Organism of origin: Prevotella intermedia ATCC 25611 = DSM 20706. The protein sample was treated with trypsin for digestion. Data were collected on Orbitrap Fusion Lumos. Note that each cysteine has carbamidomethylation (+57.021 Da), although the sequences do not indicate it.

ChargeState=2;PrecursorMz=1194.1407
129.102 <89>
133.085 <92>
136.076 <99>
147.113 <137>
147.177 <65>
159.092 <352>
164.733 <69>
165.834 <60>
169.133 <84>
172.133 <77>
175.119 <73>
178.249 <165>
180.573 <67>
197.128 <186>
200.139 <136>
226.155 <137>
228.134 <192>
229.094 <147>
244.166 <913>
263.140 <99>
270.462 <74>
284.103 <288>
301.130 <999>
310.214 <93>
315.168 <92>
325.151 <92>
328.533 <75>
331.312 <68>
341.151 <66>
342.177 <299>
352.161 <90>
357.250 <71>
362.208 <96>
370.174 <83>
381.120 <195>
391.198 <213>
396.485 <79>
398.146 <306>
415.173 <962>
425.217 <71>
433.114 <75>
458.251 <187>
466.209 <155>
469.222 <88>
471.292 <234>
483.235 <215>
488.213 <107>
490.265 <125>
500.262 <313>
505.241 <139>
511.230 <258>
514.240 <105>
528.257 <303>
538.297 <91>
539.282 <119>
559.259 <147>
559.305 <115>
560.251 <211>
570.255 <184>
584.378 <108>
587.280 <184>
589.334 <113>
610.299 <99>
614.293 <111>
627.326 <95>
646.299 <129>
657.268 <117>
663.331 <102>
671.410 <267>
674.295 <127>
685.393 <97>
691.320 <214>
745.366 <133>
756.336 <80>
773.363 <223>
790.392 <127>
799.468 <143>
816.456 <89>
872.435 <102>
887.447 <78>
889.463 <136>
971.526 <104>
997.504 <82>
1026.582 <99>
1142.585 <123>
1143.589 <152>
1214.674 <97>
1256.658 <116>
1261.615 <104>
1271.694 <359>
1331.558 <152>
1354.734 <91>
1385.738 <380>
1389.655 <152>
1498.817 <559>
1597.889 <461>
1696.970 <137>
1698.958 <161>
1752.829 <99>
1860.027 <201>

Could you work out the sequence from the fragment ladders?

The uncharged mass of the precursor at m/z 1194.1407 (2+) is 2386.267 Da.

y ladder, starting at 19.018 for water plus a proton, read from the C-terminus:
y1 147.113: +128.095 = K
y2 244.166: +97.053 = P
y3 357.250: +113.084 = L/I
y4 471.292: +114.042 = N
y5 584.378: +113.086 = L/I
y6 671.410: +87.032 = S
y7 799.468: +128.058 = Q
y 1214.674: +415.206 = a stretch of undetermined residues
y 1271.694: +57.020 = G
y 1385.738: +114.044 = N
y 1498.817: +113.079 = L/I
y 1597.889: +99.072 = V
y 1696.970: +99.081 = V
y 1860.027: +163.057 = Y
The whole peptide (MH+) lies 527.25 above the last y ion, matching a stretch of undetermined residues

b series | from N-terminus | start H+ (1.007):
b2 301.130: +300.123 = a gap (could be H + Y, or N + W, in either order)
b3 415.173: +114.043 = N
b4 528.257: +113.084 = L/I
b5 691.320: +163.063 = Y
b6 790.392: +99.072 = V
b7 889.463: +99.071 = V

Combined: {300.123}NLYVVLNG{415.206}QSLNLPK. These steps give only the mass of each gap. I and L are not distinguished.

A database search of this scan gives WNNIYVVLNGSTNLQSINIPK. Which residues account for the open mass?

300.123 = WN (calculated 300.122)
415.206 = STNL (calculated 415.207)
Calculated mass 2386.264 Da; observed 2386.267 Da.

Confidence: 99%
Peak identities: 129.102 y1-H2O | 136.076 imm Y | 147.113 y1 | 159.092 imm W | 200.139 internal NI-CO | 226.155 y2-H2O | 228.134 internal NI | 229.094 internal NN | 244.166 y2 | 263.140 internal YV | 284.103 b2-NH3 | 301.130 b2 | 315.168 internal SIN | 342.177 internal NNI | 357.250 y3 | 362.208 internal YVV | 391.198 internal NIY | 398.146 b3-NH3 | 415.173 b3 | 471.292 y4 | 490.265 internal NIYV | 500.262 a4 | 505.241 internal NNIY | 511.230 b4-NH3 | 528.257 b4 | 584.378 y5 | 671.410 y6 | 674.295 b5-NH3 | 691.320 b5 | 773.363 b6-NH3 | 790.392 b6 | 799.468 y7 | 872.435 b7-NH3 | 889.463 b7 | 1214.674 y11 | 1271.694 y12 | 1385.738 y13 | 1498.817 y14 | 1597.889 y15 | 1696.970 y16 | 1860.027 y17